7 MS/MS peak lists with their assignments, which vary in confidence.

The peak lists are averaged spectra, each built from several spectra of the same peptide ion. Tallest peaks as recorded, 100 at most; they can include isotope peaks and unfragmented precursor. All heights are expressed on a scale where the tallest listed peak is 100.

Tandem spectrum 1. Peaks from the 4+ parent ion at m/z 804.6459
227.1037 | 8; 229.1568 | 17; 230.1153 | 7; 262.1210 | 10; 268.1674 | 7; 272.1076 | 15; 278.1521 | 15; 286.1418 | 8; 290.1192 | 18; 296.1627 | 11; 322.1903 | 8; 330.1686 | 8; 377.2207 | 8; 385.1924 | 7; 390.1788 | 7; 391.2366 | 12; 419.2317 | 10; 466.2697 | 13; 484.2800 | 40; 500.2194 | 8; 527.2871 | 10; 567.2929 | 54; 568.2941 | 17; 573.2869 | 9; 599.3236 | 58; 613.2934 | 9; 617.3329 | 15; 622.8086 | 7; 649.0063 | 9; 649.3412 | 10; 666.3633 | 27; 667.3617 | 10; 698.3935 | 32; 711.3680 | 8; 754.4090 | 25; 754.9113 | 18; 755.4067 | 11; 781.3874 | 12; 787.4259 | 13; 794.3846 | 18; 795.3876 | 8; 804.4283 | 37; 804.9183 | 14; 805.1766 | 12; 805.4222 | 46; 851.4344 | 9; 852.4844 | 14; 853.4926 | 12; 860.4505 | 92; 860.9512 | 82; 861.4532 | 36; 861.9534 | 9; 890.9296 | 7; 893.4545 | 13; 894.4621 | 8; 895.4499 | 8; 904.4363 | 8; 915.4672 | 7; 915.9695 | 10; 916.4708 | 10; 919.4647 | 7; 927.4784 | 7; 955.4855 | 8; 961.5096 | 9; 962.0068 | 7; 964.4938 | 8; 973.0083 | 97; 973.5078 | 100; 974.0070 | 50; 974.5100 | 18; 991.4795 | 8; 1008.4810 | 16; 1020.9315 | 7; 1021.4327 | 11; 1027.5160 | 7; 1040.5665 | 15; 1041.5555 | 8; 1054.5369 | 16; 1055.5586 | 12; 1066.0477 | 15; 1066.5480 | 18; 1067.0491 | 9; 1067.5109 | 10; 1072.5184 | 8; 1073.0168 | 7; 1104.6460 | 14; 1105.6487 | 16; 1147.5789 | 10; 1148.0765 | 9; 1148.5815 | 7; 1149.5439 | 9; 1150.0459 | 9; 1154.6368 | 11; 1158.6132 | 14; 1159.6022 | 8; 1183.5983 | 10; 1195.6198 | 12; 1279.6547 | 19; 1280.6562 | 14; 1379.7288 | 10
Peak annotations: 567.2929: y5 | 666.3633: y6 | 781.3874: y7 | 1195.6198: y11 | 754.4090: y14²⁺ | 860.4505: y16²⁺ | 973.0083: y18²⁺ | 649.0063: y18³⁺ | 1066.0477: y19²⁺ | 1147.5789: y20²⁺ | 290.1192: b3 | 915.4672: y17-H2O²⁺ | 915.9695: y17-NH3²⁺ | 964.4938: y18-NH3²⁺ | 272.1076: b3-H2O | 385.1924: b4-H2O | 500.2194: b5-H2O | 904.4363: b9-H2O | 262.1210: a3 | 286.1418: DLG internal | 330.1686: TID internal | 568.2941: y5+i | 649.3412: y18³⁺+i | 667.3617: y6+i | 754.9113: y14²⁺+i | 755.4067: y14²⁺+2i | 860.9512: y16²⁺+i | 861.4532: y16²⁺+2i | 861.9534: y16²⁺+3i | 916.4708: y17-NH3²⁺+i | 973.5078: y18²⁺+i | 974.0070: y18²⁺+2i | 974.5100: y18²⁺+3i | 1066.5480: y19²⁺+i | 1067.0491: y19²⁺+2i | 1148.0765: y20²⁺+i | 1148.5815: y20²⁺+2i
Possible sequences:
* GMTIDLGYAYWPQPDGRVPGFIDVPGHEK, probability 99%
PTMs: none
Theoretical neutral mass: 3214.5546 Da
Intensity explained: 51%

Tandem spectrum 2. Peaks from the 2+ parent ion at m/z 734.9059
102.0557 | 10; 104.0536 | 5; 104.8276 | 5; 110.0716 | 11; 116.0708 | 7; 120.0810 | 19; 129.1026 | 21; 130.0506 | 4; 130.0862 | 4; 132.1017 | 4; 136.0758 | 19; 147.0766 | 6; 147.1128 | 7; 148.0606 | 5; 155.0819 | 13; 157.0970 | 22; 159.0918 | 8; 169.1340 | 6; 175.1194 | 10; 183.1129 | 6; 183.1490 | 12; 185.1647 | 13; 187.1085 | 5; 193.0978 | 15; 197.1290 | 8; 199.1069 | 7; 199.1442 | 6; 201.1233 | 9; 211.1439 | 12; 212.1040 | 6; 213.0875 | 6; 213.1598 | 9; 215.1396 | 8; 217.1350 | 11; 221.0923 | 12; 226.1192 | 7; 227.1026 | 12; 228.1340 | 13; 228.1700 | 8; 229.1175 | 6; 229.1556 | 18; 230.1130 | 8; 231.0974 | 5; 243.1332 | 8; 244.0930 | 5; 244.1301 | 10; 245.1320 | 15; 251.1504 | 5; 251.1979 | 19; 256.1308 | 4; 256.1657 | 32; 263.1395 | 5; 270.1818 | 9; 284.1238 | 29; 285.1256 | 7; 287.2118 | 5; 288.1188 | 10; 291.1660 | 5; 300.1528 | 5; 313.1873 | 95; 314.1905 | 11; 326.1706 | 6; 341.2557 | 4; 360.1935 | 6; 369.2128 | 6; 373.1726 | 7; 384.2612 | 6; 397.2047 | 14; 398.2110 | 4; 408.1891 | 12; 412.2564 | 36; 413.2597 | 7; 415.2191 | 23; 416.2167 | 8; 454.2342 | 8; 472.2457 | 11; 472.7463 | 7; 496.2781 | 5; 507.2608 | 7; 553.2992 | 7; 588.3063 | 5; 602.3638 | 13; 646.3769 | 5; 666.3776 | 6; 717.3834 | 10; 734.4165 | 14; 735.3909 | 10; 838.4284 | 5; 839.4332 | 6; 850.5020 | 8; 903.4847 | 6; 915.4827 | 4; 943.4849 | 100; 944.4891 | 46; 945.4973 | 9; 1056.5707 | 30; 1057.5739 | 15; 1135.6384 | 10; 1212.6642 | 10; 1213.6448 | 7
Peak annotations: 147.1128: y1 | 291.1660: y3 | 454.2342: y4 | 553.2992: y5 | 666.3776: y6 | 850.5020: y8 | 1135.6384: y11 | 221.0923: b2 | 129.1026: y1-H2O | 130.0862: y1-NH3 | 187.1085: y2-NH3 | 193.0978: a2 | 136.0758: imm. Y
Possible sequences:
* GYLGDIALIVYSGK, probability 90%
PTMs: none
Theoretical neutral mass: 1467.7973 Da
Intensity explained: 11%

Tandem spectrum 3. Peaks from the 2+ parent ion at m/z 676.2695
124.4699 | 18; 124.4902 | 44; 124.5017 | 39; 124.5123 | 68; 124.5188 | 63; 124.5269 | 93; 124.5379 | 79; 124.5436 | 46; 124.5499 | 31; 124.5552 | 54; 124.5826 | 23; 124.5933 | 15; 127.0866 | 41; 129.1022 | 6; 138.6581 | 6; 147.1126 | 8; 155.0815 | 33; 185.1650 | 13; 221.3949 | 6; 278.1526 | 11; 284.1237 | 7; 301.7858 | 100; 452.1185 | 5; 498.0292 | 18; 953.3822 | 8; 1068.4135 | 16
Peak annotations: 147.1126: y1 | 278.1526: y2 | 953.3822: y8 | 1068.4135: y9 | 155.0815: b2 | 284.1237: b3 | 129.1022: y1-H2O | 127.0866: a2
Possible sequences:
* GPEDTTQDDDMK, probability 90%
PTMs: none
Theoretical neutral mass: 1350.5245 Da
Intensity explained: 15%

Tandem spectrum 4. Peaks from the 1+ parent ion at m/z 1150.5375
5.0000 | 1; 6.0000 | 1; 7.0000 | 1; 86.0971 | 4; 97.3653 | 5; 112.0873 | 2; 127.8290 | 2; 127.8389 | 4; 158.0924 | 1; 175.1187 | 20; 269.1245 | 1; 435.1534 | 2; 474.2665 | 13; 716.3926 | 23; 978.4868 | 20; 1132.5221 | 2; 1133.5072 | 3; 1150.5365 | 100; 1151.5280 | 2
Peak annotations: 175.1187: y1 | 474.2665: y4 | 716.3926: y6 | 978.4868: y8 | 435.1534: b4 | 1132.5221: p-H2O | 1133.5072: p-NH3 | 1150.5365: p | 86.0971: imm. L/I | 112.0873: imm. R-NH3 | 1151.5280: p+i
Possible sequences:
* GN(deam)FDLEGLER, probability 90%
PTMs: deamidation on N2
Theoretical neutral mass: 1149.5302 Da
Intensity explained: 93%

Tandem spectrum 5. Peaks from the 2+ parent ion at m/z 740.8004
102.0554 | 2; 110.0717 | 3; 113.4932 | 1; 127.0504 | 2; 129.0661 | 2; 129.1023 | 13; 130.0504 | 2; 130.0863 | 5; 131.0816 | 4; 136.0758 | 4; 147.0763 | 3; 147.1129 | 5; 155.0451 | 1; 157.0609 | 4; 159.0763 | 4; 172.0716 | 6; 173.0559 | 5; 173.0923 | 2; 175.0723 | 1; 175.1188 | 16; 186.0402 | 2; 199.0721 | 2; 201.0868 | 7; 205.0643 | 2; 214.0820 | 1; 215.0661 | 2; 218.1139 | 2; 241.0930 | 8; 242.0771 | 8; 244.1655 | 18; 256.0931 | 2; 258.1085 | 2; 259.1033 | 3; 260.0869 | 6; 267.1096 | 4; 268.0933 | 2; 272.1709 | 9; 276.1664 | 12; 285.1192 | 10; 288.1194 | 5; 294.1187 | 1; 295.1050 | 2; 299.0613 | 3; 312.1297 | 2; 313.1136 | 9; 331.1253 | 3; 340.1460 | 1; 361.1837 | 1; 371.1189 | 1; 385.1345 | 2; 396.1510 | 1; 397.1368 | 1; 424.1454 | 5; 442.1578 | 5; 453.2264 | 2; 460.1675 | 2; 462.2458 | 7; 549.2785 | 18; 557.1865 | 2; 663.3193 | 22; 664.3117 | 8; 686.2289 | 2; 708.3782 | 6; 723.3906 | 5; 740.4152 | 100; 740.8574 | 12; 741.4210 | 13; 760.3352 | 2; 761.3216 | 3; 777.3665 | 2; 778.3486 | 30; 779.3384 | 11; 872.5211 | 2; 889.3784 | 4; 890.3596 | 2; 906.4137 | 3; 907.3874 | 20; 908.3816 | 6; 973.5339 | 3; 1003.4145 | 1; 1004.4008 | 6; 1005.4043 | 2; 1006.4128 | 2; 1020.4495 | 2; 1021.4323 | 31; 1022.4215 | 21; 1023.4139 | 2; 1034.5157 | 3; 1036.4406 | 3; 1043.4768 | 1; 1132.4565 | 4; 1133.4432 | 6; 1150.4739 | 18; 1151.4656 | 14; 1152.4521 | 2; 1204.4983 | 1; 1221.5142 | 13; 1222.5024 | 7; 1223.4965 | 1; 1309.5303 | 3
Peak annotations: 175.1188: y1 | 276.1664: y2 | 462.2458: y3 | 549.2785: y4 | 778.3486: y6 | 907.3874: y7 | 1021.4323: y8 | 1150.4739: y9 | 1221.5142: y10 | 173.0559: b2 | 260.0869: b3 | 331.1253: b4 | 460.1675: b5 | 760.3352: y6-H2O | 761.3216: y6-NH3 | 889.3784: y7-H2O | 890.3596: y7-NH3 | 1003.4145: y8-H2O | 1004.4008: y8-NH3 | 1132.4565: y9-H2O | 1133.4432: y9-NH3 | 155.0451: b2-H2O | 242.0771: b3-H2O | 313.1136: b4-H2O | 442.1578: b5-H2O | 557.1865: b6-NH3 | 686.2289: b7-NH3 | 131.0816: SA-CO internal | 159.0763: SA internal | 173.0923: AE-CO internal | 201.0868: AE internal | 288.1194: SAE internal | 102.0554: imm. E | 908.3816: y7+i | 1005.4043: y8-NH3+i | 1006.4128: y8-NH3+2i | 1022.4215: y8+i | 1023.4139: y8+2i | 1151.4656: y9+i | 1152.4521: y9+2i | 1222.5024: y10+i | 1223.4965: y10+2i
Possible sequences:
* GN(deam)SAENENN(deam)SWTR, probability 65%
* GN(deam)SAENEN(deam)NSWTR, probability 30%

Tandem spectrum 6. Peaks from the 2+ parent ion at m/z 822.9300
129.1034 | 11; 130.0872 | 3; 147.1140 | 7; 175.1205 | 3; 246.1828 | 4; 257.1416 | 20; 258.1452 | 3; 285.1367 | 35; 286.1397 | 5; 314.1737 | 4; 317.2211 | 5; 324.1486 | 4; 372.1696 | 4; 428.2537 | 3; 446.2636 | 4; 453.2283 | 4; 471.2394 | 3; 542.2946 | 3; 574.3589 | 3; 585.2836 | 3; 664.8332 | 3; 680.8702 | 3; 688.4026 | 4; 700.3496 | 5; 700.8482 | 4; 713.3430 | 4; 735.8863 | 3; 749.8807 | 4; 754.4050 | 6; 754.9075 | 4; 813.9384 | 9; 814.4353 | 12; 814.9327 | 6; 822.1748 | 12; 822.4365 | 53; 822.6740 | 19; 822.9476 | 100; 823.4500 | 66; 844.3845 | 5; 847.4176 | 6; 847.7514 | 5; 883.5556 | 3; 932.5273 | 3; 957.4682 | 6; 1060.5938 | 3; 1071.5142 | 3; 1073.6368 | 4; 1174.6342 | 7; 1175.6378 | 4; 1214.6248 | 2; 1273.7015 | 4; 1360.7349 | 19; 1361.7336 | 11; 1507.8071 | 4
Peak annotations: 147.1140: y1 | 246.1828: y2 | 317.2211: y3 | 446.2636: y4 | 574.3589: y5 | 688.4026: y6 | 932.5273: y8 | 1060.5938: y9 | 1174.6342: y10 | 1273.7015: y11 | 1360.7349: y12 | 680.8702: y12²⁺ | 1507.8071: y13 | 754.4050: y13²⁺ | 285.1367: b2 | 372.1696: b3 | 471.2394: b4 | 585.2836: b5 | 713.3430: b6 | 844.3845: b7 | 957.4682: b8 | 1071.5142: b9 | 664.8332: b11²⁺ | 700.3496: b12²⁺ | 749.8807: b13²⁺ | 129.1034: y1-H2O | 130.0872: y1-NH3 | 428.2537: y4-H2O | 453.2283: b4-H2O | 257.1416: a2 | 813.9384: p-H2O²⁺ | 822.9476: p²⁺ | 258.1452: KE internal | 286.1397: b2+i | 700.8482: b12²⁺+i | 754.9075: y13²⁺+i | 814.4353: p-H2O²⁺+i | 814.9327: p-H2O²⁺+2i | 823.4500: p²⁺+i | 1175.6378: y10+i | 1361.7336: y12+i
Possible sequences:
* HFSVNQMINKEAVK, probability 99%
PTMs: none
Theoretical neutral mass: 1643.8454 Da
Intensity explained: 77%

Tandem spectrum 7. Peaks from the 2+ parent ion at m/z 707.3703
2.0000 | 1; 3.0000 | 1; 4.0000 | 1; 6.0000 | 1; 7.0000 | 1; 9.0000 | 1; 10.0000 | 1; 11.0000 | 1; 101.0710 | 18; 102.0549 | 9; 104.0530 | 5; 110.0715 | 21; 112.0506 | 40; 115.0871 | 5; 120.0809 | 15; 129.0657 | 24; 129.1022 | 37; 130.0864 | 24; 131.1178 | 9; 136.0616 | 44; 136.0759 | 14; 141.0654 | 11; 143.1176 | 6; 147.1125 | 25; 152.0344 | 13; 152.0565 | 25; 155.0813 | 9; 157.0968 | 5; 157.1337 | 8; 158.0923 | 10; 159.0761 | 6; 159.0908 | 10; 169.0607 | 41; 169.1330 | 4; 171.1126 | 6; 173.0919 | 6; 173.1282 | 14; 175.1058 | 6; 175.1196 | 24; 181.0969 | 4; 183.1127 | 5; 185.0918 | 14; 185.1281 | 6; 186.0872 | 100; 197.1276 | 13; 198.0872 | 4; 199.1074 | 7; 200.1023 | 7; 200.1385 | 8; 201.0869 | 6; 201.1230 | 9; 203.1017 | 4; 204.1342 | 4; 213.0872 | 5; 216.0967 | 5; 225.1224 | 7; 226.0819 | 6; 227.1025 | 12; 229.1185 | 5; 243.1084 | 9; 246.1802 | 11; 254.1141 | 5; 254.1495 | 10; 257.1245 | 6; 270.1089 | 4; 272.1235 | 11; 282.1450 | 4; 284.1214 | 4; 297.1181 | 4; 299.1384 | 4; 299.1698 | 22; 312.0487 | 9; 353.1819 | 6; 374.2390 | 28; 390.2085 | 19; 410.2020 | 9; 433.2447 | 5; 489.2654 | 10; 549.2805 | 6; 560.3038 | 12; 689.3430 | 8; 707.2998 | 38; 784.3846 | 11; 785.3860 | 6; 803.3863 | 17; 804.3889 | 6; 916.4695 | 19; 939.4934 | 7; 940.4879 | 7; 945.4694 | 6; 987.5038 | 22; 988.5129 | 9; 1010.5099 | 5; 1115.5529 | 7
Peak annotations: 147.1125: y1 | 246.1802: y2 | 374.2390: y4 | 489.2654: y5 | 560.3038: y6 | 689.3430: y7 | 803.3863: y8 | 916.4695: y9 | 987.5038: y10 | 1115.5529: y11 | 186.0872: b2 | 299.1698: b3 | 129.1022: y1-H2O | 130.0864: y1-NH3 | 549.2805: y11-H2O²⁺ | 169.0607: b2-NH3 | 282.1450: b3-NH3 | 410.2020: b4-NH3 | 158.0923: a2 | 101.0710: imm. Q | 102.0549: imm. E | 804.3889: y8+i | 988.5129: y10+i
Possible sequences:
* GQLQALNEADGAVK, probability 99%
PTMs: none
Theoretical neutral mass: 1412.7260 Da
Intensity explained: 42%

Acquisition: Species: Escherichia coli. Fragmentation was carried out by HCD.